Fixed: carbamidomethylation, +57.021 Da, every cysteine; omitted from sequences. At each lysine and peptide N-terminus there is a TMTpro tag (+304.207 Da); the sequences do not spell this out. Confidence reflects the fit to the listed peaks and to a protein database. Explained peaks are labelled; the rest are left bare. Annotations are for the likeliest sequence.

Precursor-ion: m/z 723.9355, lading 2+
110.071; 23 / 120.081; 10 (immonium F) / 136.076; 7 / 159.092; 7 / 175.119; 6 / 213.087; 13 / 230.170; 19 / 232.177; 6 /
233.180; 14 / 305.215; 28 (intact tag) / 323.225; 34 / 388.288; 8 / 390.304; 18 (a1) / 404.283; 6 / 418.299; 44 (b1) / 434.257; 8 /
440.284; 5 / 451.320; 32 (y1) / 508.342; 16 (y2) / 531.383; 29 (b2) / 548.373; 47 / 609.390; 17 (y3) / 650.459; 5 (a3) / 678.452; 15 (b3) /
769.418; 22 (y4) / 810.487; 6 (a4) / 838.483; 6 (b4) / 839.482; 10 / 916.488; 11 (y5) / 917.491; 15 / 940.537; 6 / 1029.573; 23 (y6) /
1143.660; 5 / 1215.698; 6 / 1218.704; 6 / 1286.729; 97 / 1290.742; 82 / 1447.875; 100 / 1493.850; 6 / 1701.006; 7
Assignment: LLFCTGK, 0.55 or LIFCTGK, 0.40
Neutral mass: 1445.856 Da

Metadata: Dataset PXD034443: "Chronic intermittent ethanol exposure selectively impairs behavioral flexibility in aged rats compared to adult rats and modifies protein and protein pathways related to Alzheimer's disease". Species sampled: Rattus norvegicus. Recorded for this sample: material: hippocampus; time: aged (70 weeks old at start); tmt mix: ethanol gavage and water gavage rats; fraction: 3. Proteins were digested with trypsin. Spectrometer: Q Exactive HF.